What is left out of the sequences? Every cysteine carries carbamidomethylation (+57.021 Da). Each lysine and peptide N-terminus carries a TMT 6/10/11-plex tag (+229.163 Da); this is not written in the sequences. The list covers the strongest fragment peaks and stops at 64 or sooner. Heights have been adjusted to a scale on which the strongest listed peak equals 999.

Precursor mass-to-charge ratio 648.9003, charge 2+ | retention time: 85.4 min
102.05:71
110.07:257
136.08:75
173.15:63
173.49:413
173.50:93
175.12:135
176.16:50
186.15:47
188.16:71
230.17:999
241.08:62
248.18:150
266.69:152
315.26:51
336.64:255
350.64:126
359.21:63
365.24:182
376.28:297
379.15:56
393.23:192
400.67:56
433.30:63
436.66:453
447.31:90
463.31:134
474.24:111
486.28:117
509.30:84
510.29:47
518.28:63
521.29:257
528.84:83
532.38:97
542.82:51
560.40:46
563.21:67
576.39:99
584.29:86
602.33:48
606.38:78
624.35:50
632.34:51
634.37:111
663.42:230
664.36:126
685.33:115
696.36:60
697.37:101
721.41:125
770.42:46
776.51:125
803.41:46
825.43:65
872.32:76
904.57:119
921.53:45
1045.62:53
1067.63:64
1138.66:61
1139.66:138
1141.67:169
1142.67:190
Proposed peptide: YQISLSK [very strong, 99%]
PTMs: only the fixed ones
Formula: C54[13C]8H103N11[15N]2O16
Calculated monoisotopic mass: 1295.7855 Da
Backbone bonds with an ion: 6 of 6
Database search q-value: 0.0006
Peak annotations: y1 (376.28) | y2 (463.31) | y3 (576.39) | y4 (663.42) | y5 (776.51) | y6 (904.57) | b1 (393.23) | b2 (521.29) | b3 (634.37) | b4 (721.41) | b6 (921.53) | a1 (365.24) | a3 (606.38) | imm. Y (136.08) | intact tag (230.17)

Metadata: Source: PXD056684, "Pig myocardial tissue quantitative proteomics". The sample derives from Sus scrofa domesticus. Sample details: strain: Large White; material: myocardial tissue. Cleaved with trypsin. Acquired on Orbitrap Fusion with HCD.